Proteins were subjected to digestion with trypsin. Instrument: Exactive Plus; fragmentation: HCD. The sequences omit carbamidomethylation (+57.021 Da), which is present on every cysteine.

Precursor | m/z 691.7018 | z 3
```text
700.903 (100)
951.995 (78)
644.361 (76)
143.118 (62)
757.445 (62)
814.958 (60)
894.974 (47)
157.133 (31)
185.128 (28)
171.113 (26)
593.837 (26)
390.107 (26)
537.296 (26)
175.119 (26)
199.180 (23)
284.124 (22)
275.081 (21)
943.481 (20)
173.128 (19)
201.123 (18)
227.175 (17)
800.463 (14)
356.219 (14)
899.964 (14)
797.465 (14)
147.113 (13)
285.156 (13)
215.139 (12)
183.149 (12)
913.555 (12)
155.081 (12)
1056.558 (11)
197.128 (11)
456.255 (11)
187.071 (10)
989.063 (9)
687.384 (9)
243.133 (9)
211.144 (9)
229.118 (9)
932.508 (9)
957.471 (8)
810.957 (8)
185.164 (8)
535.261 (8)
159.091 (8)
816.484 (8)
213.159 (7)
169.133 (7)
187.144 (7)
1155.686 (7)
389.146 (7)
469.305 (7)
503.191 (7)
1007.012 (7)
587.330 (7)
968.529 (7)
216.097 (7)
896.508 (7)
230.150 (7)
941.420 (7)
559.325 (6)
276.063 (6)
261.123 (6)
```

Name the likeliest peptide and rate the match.
* AVNCDILTIGQYLRPSPR (99%)

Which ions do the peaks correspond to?
- 143.118: a(2)
- 171.113: b(2)
- 175.119: y(1)
- 187.144: internal LT-CO
- 197.128: internal LT-H2O
- 199.180: internal IL-CO
- 201.123: internal DI-CO
- 215.139: internal LT
- 227.175: internal IL
- 229.118: internal DI
- 275.081: internal NC
- 276.063: internal CD
- 285.156: b(3)
- 389.146: internal CDI
- 390.107: internal NCD
- 456.255: y(4)
- 503.191: internal NCDI
- 537.296: y(9) 2+
- 593.837: y(10) 2+
- 644.361: y(11) 2+
- 700.903: y(12) 2+
- 757.445: y(13) 2+
- 814.958: y(14) 2+
- 894.974: y(15) 2+
- 943.481: y(16)-NH3 2+
- 951.995: y(16) 2+
- 1056.558: y(9)-NH3

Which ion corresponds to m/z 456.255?
The peak at m/z 456.255 is the ion y(4), which here means the last 4 residues (PSPR), charge 1+.

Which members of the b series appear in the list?
b2 and b3.

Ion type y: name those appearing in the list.
y1, y4, y9, y10, y11, y12, y13, y14, y15 and y16.